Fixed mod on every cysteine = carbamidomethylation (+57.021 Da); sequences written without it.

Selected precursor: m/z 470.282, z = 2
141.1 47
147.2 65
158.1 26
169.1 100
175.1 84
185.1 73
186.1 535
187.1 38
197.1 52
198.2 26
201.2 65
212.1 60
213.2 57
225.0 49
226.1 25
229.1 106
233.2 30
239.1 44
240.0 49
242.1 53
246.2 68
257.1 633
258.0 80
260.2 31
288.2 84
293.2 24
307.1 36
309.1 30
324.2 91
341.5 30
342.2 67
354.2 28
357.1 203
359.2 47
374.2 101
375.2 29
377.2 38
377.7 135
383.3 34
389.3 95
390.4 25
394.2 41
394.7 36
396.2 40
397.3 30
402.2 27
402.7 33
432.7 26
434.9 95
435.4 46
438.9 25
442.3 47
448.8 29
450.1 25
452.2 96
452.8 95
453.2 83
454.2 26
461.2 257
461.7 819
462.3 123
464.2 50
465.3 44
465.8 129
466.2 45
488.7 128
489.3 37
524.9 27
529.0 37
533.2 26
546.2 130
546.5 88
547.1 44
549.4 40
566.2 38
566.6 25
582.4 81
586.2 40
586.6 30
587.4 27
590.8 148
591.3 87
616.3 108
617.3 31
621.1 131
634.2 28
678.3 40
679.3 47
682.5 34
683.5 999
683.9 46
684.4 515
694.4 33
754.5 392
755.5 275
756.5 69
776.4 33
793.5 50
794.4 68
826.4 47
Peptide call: ANAPIVQVK
Reliability: 99%
Modifications: none; Cleavages seen: 7 of 8; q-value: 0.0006; Protein: Uncharacterized protein (AB1Y20_022011, A0AB34JH56); Taxon: Prymnesium parvum; Stretches of unproven order: I5-V6
Ion assignments: y6+ (683.5), prec-H2O++ (461.7), b3+ (257.1), b2+ (186.1), y7+ (754.5), y3-NH3+ (357.1), y7++ (377.7), a3+ or y2-NH3+ (229.1), y3+ (374.2), b2-NH3+ (169.1), y8++ (434.9), y2+ (246.2), y1+ (147.2), b8+ (793.5), b3-NH3+ (240.0), b3-H2O+ (239.1), b6-NH3+ (549.4), b7+ (694.4), b8-NH3+ (776.4), y3+ isotope (375.2), b4+ (354.2), a2+ (158.1)

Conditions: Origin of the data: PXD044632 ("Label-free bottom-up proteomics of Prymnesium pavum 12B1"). The sample material stems from Prymnesium parvum. Conditions of this sample: strain: 12B1; material: lyophilized cell pellet; extract: tryptic peptides (urea/SDS lysate). Protein cleavage by trypsin. MS instrument: Orbitrap Fusion | fragmentation: CID. Low-resolution MS/MS; allow 0.5 m/z on fragment masses.